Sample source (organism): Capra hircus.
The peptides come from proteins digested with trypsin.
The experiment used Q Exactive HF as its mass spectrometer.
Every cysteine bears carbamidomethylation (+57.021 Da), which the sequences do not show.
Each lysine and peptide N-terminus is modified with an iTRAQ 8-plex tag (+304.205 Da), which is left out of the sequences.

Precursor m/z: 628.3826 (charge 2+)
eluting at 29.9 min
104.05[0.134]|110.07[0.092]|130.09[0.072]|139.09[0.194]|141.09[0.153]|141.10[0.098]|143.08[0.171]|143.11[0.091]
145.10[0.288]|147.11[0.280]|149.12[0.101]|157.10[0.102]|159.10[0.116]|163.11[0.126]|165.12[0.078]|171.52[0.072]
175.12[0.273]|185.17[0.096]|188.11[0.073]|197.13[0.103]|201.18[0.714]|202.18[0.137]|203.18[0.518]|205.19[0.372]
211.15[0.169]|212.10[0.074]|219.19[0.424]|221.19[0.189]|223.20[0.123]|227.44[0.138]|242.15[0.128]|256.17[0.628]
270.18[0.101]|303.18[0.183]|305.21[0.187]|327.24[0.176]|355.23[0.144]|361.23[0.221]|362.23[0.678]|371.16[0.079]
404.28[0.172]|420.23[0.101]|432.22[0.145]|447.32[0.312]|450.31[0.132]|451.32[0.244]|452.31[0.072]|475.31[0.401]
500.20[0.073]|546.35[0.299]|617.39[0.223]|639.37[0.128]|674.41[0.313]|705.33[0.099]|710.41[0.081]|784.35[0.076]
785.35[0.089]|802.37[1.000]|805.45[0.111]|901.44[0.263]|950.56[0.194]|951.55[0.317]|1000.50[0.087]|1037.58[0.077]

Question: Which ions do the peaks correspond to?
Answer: 362.23 b1; 256.17 internal-IAA; 475.31 b2; 674.41 b5; 447.32 a2; 546.35 b3; 451.32 y1; 617.39 b4; 305.21 cleaved tag; 104.05 M immonium; 639.37 y3; 805.45 b6; 710.41 y4

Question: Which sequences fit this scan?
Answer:
1. GIAAGMK, probability 98%